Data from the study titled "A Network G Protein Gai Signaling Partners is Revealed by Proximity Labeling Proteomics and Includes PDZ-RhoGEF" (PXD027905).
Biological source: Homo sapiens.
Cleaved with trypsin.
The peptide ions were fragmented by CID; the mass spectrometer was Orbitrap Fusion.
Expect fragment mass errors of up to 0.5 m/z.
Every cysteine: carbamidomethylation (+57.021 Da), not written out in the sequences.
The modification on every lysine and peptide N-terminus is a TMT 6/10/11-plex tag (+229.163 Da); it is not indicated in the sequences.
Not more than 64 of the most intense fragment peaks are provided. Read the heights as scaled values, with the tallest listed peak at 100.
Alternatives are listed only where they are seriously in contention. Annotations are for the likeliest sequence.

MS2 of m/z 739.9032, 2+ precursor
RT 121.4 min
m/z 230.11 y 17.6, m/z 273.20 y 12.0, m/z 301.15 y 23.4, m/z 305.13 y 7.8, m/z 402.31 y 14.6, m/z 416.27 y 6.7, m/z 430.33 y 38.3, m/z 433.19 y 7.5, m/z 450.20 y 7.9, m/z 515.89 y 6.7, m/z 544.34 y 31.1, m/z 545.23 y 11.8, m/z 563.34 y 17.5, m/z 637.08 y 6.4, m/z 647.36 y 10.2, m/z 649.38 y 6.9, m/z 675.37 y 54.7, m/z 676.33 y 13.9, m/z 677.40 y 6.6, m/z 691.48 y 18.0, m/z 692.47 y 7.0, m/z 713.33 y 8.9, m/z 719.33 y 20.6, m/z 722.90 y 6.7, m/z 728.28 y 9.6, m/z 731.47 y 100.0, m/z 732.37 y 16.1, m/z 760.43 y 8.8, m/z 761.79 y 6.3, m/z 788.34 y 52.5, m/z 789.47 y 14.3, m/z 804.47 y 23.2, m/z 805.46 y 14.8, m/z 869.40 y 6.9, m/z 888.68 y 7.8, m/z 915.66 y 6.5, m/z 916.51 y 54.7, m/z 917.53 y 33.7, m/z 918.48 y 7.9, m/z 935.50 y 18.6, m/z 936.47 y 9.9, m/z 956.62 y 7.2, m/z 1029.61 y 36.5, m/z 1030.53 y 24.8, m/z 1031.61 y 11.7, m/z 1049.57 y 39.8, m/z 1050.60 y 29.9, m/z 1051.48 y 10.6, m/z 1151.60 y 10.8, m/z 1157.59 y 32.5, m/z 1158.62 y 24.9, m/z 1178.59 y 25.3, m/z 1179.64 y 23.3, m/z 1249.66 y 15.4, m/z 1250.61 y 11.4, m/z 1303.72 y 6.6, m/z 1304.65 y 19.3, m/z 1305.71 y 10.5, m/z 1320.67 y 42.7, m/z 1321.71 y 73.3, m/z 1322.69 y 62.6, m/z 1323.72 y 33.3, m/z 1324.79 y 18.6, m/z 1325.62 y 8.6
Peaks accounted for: a1 = 273.20, b1 = 301.15, y2-NH3 = 305.13, a2 = 402.31, b2 = 430.33, y3-NH3 = 433.19, y3 = 450.20, b3 = 544.34, b3 iso1 = 545.23, y4 = 563.34, a4 = 647.36, b4 = 675.37, b4 iso1 = 676.33, y5 = 691.48, y5 iso1 = 692.47, a5 = 760.43, b5 = 788.34, b5 iso1 = 789.47, y6 = 804.47, y6 iso1 = 805.46, b6 = 916.51, b6 iso1 = 917.53, y7 = 935.50, y7 iso1 = 936.47, b7 = 1029.61, b7 iso1 = 1030.53, y8 = 1049.57, y8 iso1 = 1050.60, b8 = 1157.59, b8 iso1 = 1158.62, y9 = 1178.59, y9 iso1 = 1179.64, b9 = 1304.65, b9 iso1 = 1305.71
Candidate peptides:
1. AENMIQLQFR 99%
PTMs: only the fixed ones; Chemical formula: C62[13C]4H108N17[15N]O18S; Calculated monoisotopic mass: 1477.7914 Da; Share of listed intensity explained: 58%; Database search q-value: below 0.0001